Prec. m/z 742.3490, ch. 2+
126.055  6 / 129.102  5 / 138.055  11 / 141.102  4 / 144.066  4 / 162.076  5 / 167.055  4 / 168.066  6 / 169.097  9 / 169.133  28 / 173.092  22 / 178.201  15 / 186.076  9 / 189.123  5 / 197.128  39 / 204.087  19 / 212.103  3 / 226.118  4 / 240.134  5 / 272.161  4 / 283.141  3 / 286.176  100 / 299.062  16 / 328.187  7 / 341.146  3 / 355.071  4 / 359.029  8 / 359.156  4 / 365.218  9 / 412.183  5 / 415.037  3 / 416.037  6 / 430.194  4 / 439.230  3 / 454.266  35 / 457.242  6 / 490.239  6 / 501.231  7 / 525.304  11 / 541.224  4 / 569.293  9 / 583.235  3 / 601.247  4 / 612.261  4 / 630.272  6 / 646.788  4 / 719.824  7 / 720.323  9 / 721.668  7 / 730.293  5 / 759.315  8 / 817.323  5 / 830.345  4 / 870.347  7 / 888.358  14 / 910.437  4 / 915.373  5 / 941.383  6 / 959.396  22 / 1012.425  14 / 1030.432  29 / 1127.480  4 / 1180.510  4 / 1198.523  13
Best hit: AASAEAEEEAAPAPVA (confidence 0.99)
Elemental formula: C62H98N16O26
Calculated mass: 1482.6838 Da
Precursor error: -0.2 ppm
Backbone bonds with an ion: 10 of 15
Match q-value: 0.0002
Source protein: Uncharacterized protein (LOC112274277, A0A2K1IR35)
Location: 1861-1876
Protein's organism: Physcomitrium patens
Measured neutral mass: 1482.683 Da
Peak labels:
126.055  6 ? / 129.102  5 ? / 138.055  11 ? / 141.102  4 internal AP-28 / 144.066  4 ? / 162.076  5 ? / 167.055  4 ? / 168.066  6 ? / 169.097  9 internal AP / 169.133  28 internal PV-28 / 173.092  22 ? / 178.201  15 ? / 186.076  9 ? / 189.123  5 y2 / 197.128  39 internal PV / 204.087  19 ? / 212.103  3 b3-18 / 226.118  4 ? / 240.134  5 internal AAP / 272.161  4 ? / 283.141  3 b4-18 / 286.176  100 y3 / 299.062  16 ? / 328.187  7 ? / 341.146  3 ? / 355.071  4 ? / 359.029  8 ? / 359.156  4 internal ASAE / 365.218  9 internal PAPV / 412.183  5 b5-18 / 415.037  3 ? / 416.037  6 ? / 430.194  4 b5 / 439.230  3 ? / 454.266  35 y5 / 457.242  6 ? / 490.239  6 ? / 501.231  7 b6 / 525.304  11 y6 / 541.224  4 ? / 569.293  9 ? / 583.235  3 ? / 601.247  4 ? / 612.261  4 b7-18 / 630.272  6 b7 / 646.788  4 ? / 719.824  7 ? / 720.323  9 ? / 721.668  7 ? / 730.293  5 ? / 759.315  8 b8 / 817.323  5 ? / 830.345  4 ? / 870.347  7 b9-18 / 888.358  14 b9 / 910.437  4 ? / 915.373  5 ? / 941.383  6 b10-18 / 959.396  22 b10 / 1012.425  14 b11-18 / 1030.432  29 b11 / 1127.480  4 b12 / 1180.510  4 b13-18 / 1198.523  13 b13

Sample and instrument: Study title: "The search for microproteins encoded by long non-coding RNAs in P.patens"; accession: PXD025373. Sample species: Physcomitrium patens. Sample conditions: material: gametophore; extract: endogenous peptides. Was there a digestion step? No, the peptides were measured without protease treatment. Spectra were recorded on Q Exactive HF using HCD fragmentation.